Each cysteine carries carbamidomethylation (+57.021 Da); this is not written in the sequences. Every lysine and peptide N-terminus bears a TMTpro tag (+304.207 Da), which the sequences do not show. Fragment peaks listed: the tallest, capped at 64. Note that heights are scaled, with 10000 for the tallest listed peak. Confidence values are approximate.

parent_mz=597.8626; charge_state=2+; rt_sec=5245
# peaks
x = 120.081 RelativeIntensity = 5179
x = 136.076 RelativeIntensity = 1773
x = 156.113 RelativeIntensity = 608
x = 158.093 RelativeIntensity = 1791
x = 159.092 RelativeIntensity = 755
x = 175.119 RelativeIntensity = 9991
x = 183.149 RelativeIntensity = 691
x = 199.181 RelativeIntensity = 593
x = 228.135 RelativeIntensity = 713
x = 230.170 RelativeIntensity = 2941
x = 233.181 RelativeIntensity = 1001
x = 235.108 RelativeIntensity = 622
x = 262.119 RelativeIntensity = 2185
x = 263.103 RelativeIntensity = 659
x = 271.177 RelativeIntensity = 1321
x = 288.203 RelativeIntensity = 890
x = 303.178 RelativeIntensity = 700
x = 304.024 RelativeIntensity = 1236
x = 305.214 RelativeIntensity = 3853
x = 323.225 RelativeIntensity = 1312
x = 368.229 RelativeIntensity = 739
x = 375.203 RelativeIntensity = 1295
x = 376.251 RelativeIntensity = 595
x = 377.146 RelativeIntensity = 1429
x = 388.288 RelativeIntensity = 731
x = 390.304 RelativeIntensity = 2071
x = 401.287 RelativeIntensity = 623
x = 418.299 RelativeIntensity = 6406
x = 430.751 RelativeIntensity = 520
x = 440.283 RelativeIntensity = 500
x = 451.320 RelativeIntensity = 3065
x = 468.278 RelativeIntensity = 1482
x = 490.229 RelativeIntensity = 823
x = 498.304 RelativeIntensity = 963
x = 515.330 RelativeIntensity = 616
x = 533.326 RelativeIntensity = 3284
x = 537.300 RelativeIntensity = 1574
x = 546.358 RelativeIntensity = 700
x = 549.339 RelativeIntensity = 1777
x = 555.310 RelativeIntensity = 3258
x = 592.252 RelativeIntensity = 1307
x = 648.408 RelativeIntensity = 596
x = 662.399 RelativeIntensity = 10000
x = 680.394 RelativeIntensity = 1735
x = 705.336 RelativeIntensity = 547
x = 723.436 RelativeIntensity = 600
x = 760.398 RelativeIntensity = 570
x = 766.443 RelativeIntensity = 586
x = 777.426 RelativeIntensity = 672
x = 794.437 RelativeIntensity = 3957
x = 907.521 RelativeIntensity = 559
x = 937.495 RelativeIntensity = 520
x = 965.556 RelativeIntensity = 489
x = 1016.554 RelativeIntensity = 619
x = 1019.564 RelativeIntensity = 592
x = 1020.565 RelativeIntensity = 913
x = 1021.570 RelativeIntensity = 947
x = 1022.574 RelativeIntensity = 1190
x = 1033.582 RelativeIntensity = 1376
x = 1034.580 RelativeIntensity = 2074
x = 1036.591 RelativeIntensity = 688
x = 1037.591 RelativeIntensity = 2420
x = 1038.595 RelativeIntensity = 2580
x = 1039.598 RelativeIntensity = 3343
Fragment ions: {"F immonium": 120.081, "y_1-NH3": 158.093, "y_1": 175.119, "internal NL": 228.135, "internal DF-CO": 235.108, "internal FN": 262.119, "internal DF": 263.103, "y_2-NH3": 271.177, "y_2": 288.203, "whole tag": 305.214, "internal FNL": 375.203, "internal DFN": 377.146, "a_1": 390.304, "y_3": 401.287, "b_1": 418.299, "internal DFNL": 490.229, "y_4-NH3": 498.304, "y_4": 515.330, "b_2": 533.326, "y_5": 662.399, "b_3": 680.394, "y_6-NH3": 760.398, "a_4": 766.443, "y_6": 777.426, "b_4": 794.437, "b_5": 907.521}
Peptide: LDFNLIR, 99%
Modified residues: only the fixed ones
Molecular formula: C49[13C]7H92N12[15N]2O14
Monoisotopic mass: 1193.7093 Da
Error: +1.1 ppm
Share of listed intensity explained: 57%
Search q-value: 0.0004
From protein: Bifunctional purine biosynthesis protein ATIC (Atic, O35567)
Measured neutral mass: 1193.711 Da
Residues whose order the peaks leave open: none

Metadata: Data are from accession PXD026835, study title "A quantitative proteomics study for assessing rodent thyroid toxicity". The sample was taken from Rattus norvegicus. Sample details: strain: Wistar (RjHan:WI), male; material: liver; fraction: 1. Digestion was done with trypsin. Which instrument and fragmentation? Q Exactive HF and HCD.